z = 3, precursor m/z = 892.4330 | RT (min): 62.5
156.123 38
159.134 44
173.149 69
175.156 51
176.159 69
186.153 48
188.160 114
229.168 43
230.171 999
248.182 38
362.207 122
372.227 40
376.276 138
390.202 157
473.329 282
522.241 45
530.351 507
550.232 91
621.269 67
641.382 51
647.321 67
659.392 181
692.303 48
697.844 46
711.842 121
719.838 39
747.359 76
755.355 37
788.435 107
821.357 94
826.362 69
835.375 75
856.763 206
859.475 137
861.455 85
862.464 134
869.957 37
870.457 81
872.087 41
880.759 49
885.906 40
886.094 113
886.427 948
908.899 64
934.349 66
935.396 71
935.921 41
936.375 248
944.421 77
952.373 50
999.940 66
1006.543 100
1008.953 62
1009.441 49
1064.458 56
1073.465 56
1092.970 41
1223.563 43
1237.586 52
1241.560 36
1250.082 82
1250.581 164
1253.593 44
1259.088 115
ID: no peptide assigned

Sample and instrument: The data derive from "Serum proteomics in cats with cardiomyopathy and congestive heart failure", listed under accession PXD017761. Sample from Felis catus. Recorded for this sample: material: serum. The proteins had been digested by trypsin. The mass spectrometer was Q Exactive.